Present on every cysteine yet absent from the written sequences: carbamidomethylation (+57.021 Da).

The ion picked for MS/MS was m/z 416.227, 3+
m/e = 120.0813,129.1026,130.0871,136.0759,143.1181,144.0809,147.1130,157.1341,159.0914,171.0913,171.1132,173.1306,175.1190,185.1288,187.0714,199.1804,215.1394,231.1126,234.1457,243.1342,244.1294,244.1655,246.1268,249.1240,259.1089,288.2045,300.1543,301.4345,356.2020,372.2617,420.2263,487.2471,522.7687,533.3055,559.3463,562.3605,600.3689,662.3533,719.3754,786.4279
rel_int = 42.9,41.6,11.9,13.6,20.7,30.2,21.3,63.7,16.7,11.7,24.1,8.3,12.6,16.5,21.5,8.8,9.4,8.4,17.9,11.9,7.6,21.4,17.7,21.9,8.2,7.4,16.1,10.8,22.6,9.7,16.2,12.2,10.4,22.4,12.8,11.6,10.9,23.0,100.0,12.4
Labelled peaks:
Imm-F 120.0813
y(1)-H2O 129.1026
y(1)-NH3 130.0871
y(1) 147.1130
a(2) 157.1341
b(2) 185.1288
y(2) 244.1655
internal-GEL 300.1543
y(6)-H2O^2+ 356.2020
y(3) 372.2617
y(9)-H2O^2+ 522.7687
y(5) 600.3689
y(7) 786.4279
Rank 1: AIEFGELDKPK
P(correct): 99%
Explained intensity: 38%
Bond coverage: 6 of 10
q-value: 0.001
Protein: Nucleolar MIF4G domain-containing protein 1 (nom1, Q1LY17)
Protein's organism: Danio rerio
Precursor neutral mass: 1245.659 Da

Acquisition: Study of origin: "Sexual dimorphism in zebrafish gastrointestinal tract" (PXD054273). Organism of origin: Danio rerio. Conditions of this sample: material: gastrointestinal tract. Proteins were proteolysed with trypsin. MS instrument: Q Exactive HF | fragmentation: HCD.